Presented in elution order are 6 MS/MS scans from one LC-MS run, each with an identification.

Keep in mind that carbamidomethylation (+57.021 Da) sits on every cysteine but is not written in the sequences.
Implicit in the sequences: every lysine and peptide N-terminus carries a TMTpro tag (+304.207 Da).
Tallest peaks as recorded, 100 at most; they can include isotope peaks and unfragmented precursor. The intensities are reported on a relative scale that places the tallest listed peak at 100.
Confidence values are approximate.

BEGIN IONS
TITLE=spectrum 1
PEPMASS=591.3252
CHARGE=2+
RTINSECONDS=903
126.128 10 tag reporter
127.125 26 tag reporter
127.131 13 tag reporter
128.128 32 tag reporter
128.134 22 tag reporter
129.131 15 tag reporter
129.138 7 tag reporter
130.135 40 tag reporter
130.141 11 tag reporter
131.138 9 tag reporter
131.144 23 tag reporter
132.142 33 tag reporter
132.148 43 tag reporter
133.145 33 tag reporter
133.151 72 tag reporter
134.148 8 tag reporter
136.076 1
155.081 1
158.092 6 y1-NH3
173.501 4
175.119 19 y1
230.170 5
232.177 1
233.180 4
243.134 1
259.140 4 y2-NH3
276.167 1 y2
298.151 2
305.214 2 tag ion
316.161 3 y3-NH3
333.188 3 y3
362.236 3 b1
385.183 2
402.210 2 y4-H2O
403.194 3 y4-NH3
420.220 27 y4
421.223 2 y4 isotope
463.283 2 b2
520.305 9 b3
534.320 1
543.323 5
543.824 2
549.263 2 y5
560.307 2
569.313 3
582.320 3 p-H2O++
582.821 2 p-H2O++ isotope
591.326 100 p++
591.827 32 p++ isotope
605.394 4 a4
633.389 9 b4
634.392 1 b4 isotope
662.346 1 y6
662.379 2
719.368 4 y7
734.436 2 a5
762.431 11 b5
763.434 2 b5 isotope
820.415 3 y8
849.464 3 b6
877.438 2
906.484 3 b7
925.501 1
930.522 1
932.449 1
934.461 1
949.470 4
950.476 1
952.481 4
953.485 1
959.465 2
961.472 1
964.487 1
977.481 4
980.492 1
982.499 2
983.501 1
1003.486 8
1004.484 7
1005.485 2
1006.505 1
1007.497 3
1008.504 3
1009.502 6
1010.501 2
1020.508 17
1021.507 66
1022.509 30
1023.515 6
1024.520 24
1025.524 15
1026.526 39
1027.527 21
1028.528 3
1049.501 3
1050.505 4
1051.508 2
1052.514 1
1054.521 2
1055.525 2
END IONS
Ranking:
1. GTGLESGTR - 0.99
Modified residues: only the fixed ones; Chemical formula: C42[13C]7H85N13[15N]2O18; Intensity explained: 67%; Protein: cAMP and cAMP-inhibited cGMP 3',5'-cyclic phosphodiesterase 10A (Pde10a, Q9QYJ6); Organism: Rattus norvegicus

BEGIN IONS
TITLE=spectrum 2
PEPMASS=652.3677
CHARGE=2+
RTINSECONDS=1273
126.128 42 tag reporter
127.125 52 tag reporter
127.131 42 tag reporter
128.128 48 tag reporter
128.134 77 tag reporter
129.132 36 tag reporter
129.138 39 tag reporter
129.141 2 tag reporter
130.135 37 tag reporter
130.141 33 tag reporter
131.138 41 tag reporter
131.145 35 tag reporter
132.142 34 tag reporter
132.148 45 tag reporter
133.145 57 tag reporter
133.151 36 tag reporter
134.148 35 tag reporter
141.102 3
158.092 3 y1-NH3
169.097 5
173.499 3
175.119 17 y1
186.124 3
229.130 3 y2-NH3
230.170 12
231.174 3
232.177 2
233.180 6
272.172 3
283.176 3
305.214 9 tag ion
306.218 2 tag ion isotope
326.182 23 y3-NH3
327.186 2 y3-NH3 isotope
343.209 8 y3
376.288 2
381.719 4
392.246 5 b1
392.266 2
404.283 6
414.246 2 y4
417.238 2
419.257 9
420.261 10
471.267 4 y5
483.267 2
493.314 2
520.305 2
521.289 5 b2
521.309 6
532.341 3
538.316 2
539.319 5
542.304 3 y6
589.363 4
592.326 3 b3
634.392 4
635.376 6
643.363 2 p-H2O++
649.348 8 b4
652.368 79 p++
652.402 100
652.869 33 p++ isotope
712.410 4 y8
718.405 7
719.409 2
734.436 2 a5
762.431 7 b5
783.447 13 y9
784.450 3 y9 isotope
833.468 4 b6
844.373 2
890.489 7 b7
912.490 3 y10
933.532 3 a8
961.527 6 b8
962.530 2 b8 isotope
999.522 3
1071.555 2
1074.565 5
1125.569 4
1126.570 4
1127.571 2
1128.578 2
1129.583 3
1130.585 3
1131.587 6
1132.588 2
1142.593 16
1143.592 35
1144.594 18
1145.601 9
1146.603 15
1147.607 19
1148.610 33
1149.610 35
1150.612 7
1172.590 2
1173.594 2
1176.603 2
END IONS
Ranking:
1. SEAGLAGAPAR - 0.99
Modified residues: only the fixed ones; Chemical formula: C49[13C]7H95N15[15N]2O18; Intensity explained: 68%; Protein: Adaptor related protein complex 3 subunit sigma 1 (Ap3s1, A0ABK0LFZ5); Organism: Rattus norvegicus

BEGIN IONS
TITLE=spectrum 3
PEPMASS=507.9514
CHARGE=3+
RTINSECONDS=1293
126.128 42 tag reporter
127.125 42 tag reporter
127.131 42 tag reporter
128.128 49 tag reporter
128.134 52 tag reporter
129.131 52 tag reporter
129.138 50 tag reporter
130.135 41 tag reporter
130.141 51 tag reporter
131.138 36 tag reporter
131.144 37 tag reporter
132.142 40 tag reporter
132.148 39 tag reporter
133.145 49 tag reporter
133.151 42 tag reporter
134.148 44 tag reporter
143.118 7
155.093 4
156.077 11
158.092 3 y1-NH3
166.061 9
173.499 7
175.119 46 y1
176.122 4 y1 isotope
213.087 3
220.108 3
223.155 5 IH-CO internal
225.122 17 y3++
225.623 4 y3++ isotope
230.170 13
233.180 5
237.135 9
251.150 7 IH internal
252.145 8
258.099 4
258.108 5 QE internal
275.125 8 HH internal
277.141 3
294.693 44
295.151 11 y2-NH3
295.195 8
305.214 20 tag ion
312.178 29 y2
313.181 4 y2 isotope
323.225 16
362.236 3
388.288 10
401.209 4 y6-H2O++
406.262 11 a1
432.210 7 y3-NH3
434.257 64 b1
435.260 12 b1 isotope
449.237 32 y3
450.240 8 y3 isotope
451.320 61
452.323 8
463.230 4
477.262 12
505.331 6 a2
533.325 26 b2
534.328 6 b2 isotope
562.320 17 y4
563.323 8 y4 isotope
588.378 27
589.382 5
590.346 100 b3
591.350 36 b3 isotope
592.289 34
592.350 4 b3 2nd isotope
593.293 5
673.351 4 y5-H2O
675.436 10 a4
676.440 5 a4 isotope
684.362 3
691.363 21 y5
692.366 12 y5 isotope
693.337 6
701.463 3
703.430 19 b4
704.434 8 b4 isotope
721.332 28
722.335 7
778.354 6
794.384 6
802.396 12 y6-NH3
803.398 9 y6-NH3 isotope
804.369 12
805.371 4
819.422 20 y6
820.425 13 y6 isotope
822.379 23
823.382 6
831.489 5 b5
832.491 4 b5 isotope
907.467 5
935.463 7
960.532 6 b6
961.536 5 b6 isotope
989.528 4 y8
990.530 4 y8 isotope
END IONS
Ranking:
1. EVGIQEIHHR - 0.99
Modified residues: only the fixed ones; Chemical formula: C60[13C]7H109N19[15N]2O19; Intensity explained: 76%; Protein: Elongator complex protein 3 (Elp3, D4ACM1); Organism: Rattus norvegicus
Looks chimeric with: GDDETLHK (3+), giving y1 451.320, b2 477.262, y2 588.378, b3 592.289, y3 701.463, b4 721.332, b5 822.379, b6 935.463

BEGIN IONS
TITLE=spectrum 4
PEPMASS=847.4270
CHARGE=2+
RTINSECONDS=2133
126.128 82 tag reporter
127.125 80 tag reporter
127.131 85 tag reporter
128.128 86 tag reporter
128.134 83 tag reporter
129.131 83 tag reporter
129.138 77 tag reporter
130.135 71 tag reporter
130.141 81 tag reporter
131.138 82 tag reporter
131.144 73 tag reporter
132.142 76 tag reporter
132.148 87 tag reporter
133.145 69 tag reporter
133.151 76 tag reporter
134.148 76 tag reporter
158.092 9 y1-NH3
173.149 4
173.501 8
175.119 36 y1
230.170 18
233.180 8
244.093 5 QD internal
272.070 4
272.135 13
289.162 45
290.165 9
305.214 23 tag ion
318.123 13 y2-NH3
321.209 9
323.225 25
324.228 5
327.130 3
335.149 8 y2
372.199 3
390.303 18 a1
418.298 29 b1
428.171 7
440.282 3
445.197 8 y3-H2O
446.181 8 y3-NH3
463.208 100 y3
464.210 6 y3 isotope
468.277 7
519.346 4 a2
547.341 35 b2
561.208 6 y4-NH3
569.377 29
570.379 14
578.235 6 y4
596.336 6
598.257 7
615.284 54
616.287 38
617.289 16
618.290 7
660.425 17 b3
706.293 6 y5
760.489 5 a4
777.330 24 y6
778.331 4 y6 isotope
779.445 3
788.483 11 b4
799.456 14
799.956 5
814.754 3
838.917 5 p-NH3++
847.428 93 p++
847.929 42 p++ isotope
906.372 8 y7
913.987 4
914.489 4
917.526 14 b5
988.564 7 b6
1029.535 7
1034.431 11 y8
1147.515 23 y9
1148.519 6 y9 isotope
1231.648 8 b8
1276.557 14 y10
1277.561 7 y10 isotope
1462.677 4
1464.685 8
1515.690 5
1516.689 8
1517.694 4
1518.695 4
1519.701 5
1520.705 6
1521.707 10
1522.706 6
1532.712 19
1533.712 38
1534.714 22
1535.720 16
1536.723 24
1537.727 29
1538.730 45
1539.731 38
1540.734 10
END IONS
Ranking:
1. LELQEAQDQCR - 0.99
Modified residues: only the fixed ones; Chemical formula: C63[13C]7H117N19[15N]2O25S; Intensity explained: 73%; Protein: CAP-GLY domain containing linker protein 2 (Clip2, G3V949); Organism: Rattus norvegicus

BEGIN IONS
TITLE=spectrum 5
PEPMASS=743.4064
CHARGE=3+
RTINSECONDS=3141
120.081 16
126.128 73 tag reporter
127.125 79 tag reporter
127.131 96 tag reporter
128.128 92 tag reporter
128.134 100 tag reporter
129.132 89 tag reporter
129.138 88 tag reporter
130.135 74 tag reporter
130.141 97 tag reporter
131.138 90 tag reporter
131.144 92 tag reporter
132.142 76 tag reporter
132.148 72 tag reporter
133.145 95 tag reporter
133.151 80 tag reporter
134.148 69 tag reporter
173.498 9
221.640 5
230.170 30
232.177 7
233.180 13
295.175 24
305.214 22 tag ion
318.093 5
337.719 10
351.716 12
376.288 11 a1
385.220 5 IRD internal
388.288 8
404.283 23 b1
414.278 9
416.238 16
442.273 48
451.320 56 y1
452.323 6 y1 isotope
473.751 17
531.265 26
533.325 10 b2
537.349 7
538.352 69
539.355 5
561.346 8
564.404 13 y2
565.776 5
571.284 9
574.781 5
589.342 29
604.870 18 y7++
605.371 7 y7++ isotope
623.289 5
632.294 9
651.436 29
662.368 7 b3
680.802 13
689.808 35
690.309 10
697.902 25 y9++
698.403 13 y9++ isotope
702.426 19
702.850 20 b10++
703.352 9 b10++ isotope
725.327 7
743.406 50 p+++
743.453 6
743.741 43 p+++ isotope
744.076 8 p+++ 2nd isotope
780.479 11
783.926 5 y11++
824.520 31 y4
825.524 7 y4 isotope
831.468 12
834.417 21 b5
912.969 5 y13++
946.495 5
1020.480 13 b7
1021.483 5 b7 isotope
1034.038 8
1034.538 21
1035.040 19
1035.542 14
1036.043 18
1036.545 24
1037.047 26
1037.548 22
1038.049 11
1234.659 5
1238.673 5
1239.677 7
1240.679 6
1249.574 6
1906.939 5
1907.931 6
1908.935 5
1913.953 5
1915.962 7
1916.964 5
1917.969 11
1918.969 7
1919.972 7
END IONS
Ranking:
1. VEEGDGEIRDPYLK - 0.99
Modified residues: only the fixed ones; Chemical formula: C86[13C]14H160N20[15N]4O32; Intensity explained: 69%; Protein: Adenylate cyclase type 2 (Adcy2, P26769); Organism: Rattus norvegicus

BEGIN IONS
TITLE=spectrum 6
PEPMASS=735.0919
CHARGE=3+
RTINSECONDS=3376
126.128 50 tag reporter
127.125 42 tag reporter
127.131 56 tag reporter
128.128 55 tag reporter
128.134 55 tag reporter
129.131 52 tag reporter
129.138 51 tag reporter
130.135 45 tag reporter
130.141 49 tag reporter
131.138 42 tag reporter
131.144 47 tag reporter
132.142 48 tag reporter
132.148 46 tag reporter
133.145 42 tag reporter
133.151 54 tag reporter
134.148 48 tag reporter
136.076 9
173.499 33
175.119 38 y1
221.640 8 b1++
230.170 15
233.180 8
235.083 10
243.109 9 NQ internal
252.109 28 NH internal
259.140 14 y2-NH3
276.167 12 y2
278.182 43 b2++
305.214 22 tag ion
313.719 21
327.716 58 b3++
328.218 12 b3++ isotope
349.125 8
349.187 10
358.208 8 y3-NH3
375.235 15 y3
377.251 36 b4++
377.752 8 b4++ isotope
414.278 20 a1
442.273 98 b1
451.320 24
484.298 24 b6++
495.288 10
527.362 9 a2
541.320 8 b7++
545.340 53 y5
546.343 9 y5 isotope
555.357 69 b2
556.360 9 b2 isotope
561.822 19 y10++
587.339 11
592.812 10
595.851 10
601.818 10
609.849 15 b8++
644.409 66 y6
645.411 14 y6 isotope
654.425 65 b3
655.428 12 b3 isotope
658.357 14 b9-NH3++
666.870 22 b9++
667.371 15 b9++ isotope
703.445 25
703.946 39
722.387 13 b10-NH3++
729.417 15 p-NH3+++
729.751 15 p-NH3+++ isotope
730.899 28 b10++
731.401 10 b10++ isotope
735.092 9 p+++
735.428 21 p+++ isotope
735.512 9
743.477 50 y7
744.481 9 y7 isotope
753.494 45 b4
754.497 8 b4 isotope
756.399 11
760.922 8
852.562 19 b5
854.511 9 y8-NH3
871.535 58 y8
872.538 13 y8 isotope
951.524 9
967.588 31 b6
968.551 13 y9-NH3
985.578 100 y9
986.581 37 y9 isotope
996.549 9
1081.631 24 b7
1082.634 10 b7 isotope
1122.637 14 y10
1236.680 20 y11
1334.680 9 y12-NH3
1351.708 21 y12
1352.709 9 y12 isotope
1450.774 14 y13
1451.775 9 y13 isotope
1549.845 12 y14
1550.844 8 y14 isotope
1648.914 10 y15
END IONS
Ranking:
1. HLVVVDNHNQVVGLVTR - 0.99
Modified residues: only the fixed ones; Chemical formula: C91[13C]7H164N28[15N]2O27; Intensity explained: 88%; Protein: H(+)/Cl(-) exchange transporter 7 (Clcn7, P51799); Organism: Rattus norvegicus

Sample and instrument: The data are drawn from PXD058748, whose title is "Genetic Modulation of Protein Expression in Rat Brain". Species: Rattus norvegicus. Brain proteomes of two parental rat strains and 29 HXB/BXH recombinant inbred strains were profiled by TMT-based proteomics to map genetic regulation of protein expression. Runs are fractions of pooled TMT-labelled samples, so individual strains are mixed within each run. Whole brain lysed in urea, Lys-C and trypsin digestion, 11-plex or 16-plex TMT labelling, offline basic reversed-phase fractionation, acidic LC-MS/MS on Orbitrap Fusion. Experimental condition: material: whole brain. Digest: trypsin. Acquisition details: instrument Orbitrap Fusion, fragmentation HCD.